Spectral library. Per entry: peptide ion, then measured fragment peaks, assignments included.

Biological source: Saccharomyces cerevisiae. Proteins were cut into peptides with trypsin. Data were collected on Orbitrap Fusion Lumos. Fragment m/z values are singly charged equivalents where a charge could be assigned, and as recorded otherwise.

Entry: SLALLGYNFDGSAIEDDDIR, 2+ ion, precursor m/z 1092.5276
201.124  24 "b2",
216.098  24 "internal GSA",
226.119  28,
227.533  20,
234.145  26,
272.161  100 "b3",
288.204  70 "y2",
320.980  22,
357.250  19,
360.434  25,
367.235  18 "b4-H2O",
402.049  18,
423.021  20,
518.258  23 "y4",
617.500  23,
649.420  23,
762.327  43 "y6",
822.412  23,
894.803  24,
1003.956  29,
1024.076  24,
1090.507  47 "y10",
1128.654  22,
1205.533  31 "y11",
1244.578  29,
1260.677  26,
1352.600  46 "y12",
1446.696  27,
1466.640  68 "y13",
1511.760  23,
1522.604  21,
1686.730  91 "y15",
1799.817  46 "y16"
Confidence: near certain

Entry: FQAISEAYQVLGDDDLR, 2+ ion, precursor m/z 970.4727
199.108  3,
200.103  3 "internal QA",
248.139  3 "a2",
259.108  5 "b2-NH3",
275.102  3,
276.134  53 "b2",
288.119  4 "internal SEA",
288.203  36 "y2",
292.130  3 "internal YQ",
313.187  4 "internal QAI",
330.146  3 "b3-NH3",
347.172  50 "b3",
373.209  3,
403.231  8 "y3",
432.262  4 "a4",
460.255  3 "b4",
462.236  3 "internal AYQV",
518.258  12 "y4",
545.235  4,
633.287  3 "y5",
690.306  24 "y6",
803.391  34 "y7",
902.458  27 "y8",
910.427  3 "b8",
930.482  4,
1004.158  3,
1012.504  5 "y9-H2O",
1013.493  10 "y9-NH3",
1030.517  21 "y9",
1038.494  3 "b9",
1137.567  4 "b10",
1193.581  49 "y10",
1264.617  44 "y11",
1375.653  4 "y12-H2O",
1393.661  22 "y12",
1462.670  8 "y13-H2O",
1480.693  100 "y13",
1593.780  23 "y14",
1641.760  3,
1664.817  37 "y15"
Confidence: near certain